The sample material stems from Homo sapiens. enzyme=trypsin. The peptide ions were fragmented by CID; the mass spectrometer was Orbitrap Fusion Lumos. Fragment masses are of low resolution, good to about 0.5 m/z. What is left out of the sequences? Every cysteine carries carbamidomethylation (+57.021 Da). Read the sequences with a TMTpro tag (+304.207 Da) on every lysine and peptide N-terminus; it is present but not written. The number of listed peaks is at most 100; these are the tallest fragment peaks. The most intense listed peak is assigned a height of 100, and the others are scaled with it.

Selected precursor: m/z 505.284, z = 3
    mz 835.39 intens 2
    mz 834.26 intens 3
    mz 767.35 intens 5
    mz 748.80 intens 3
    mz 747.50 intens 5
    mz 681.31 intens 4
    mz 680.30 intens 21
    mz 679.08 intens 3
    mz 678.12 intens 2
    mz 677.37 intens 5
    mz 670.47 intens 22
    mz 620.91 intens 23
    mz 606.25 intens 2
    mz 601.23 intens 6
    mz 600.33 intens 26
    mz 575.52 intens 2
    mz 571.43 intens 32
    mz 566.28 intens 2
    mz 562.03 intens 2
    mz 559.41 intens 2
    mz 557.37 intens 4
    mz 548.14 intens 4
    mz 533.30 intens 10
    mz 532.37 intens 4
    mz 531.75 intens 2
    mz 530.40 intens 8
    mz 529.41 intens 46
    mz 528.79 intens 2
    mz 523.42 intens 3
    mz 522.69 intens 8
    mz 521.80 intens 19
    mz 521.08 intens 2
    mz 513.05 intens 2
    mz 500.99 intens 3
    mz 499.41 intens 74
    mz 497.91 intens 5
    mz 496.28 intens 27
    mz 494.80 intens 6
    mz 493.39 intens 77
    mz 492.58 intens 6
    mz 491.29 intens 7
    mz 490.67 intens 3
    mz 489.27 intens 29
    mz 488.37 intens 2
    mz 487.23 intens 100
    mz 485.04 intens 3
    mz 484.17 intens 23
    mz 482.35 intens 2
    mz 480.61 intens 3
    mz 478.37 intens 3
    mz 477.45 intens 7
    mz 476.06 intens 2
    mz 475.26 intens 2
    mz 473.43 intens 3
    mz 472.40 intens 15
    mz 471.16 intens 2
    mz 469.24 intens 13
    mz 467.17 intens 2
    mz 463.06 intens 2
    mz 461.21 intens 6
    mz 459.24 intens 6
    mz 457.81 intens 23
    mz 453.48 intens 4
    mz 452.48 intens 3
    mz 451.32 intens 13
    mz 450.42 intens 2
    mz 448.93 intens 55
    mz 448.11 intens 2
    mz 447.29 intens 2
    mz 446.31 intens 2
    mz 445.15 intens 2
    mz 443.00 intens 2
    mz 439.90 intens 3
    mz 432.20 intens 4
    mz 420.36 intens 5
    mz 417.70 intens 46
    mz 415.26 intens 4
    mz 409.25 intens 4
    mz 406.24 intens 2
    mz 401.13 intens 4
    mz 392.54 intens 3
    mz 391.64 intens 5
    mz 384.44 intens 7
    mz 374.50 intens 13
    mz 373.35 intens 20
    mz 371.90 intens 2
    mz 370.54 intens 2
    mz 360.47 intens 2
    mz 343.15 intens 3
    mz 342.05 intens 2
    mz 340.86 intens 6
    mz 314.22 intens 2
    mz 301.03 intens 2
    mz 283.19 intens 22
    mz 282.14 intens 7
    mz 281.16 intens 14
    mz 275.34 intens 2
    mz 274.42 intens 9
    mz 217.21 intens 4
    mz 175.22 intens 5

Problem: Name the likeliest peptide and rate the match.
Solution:
1. EVFSM[Oxidation]AGVVVR, very strong

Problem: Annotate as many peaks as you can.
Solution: 175.22 y1, 274.42 y2, 373.35 y3, 417.70 y8 2+, 448.93 b5-H2O 2+, 457.81 b5 2+, 472.40 y4, 473.43 y4 isotope, 493.39 b6 2+, 499.41 p-H2O 3+, 521.80 b7 2+, 529.41 y5, 530.40 y5 isotope, 533.30 b2, 571.43 b8 2+, 600.33 y6, 601.23 y6 isotope, 620.91 b9 2+, 670.47 b10 2+, 680.30 b3, 681.31 b3 isotope, 747.50 y7

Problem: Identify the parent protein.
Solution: Heterogeneous nuclear ribonucleoprotein M (HNRNPM, P52272), residues 222 to 232.